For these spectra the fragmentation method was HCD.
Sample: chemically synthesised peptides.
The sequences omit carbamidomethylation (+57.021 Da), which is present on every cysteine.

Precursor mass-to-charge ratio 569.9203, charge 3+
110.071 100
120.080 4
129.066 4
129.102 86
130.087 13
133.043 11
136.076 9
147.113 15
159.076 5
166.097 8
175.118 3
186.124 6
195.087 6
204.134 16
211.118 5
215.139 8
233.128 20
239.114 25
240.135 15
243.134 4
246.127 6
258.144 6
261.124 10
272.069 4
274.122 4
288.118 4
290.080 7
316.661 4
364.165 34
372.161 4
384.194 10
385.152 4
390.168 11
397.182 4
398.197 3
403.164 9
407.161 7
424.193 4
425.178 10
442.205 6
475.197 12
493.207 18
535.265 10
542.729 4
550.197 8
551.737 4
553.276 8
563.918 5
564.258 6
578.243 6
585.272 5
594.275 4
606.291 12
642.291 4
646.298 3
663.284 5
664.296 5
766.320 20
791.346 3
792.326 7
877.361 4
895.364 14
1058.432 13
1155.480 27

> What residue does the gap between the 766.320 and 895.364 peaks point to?
Gap 129.044: glutamate (E), residue mass 129.043.

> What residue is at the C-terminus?
Lysine (K)

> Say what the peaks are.
y_1 147.113
y_2 204.134
y_3 364.165
y_4 493.207
y_5 606.291
y_6 766.320
y_7 895.364
y_8 1058.432
y_9 1155.480
y_9^2 578.243
y_10^2 642.291
b_2 239.114
b_4 425.178
b_5 553.276
b_9^2 551.737
y_1-H2O 129.102
y_1-NH3 130.087
y_2-H2O 186.124
y_4-H2O 475.197
y_7-H2O 877.361
b_5-H2O 535.265
b_6-H2O^2 316.661
b_7-H2O^2 398.197
b_9-H2O^2 542.729
a_2 211.118
a_4 397.182
precursor-H2O^3 563.918
internal TG 159.076
internal LE-CO 215.139
internal PY-CO 233.128
internal EK-H2O 240.135
internal LE 243.134
internal CL-CO 246.127
internal EK 258.144
internal PY 261.124
internal EC-H2O 272.069
internal CL 274.122
internal TGE 288.118
internal EC 290.080
internal ECL-H2O 385.152
internal PYE 390.168
internal ECL 403.164
internal PYEC 550.197
internal PYECL 663.284
internal PYECLE 792.326
H immonium 110.071
C(cam) immonium 133.043
Y immonium 136.076

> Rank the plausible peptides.
HTGEKPYECLECGK
Assignment confidence: 0.99

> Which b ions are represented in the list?
b2, b4, b5 and b9.